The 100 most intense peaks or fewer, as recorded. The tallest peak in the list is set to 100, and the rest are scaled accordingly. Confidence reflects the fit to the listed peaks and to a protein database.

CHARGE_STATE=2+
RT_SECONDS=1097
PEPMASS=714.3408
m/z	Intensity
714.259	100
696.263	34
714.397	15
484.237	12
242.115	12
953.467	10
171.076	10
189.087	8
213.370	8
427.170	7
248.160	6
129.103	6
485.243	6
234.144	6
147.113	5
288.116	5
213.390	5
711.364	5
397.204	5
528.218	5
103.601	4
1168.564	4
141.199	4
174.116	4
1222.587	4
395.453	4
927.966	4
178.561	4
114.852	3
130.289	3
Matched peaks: y1 = 147.113; y2 = 234.144; y3 = 397.204; y4 = 484.237; y6 = 711.364; y8 = 953.467; y10 = 1168.564; b2 = 189.087; y1-18 = 129.103; b2-18 = 171.076; b3-18 = 242.115; y4 13C = 485.243
Peptide matches:
  STASQNQNLSYSK	0.99
Molecular formula: C58H94N18O24
Precursor error: -1.3 ppm
Explained intensity: 29%
Observed mass: 1426.667 Da

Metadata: Species: Maribacter sp. MAR_2009_72. Experimental condition: strain: MAR_2009_72 (DSM 29384); material: cells; medium: HaHa_100V with 0.3 g/L casamino acids; treatment: galactose; dose: 2 g/L; time: harvest at OD600 0.25. Protease: trypsin. The instrument in this experiment was Q Exactive HF; ions were fragmented by HCD.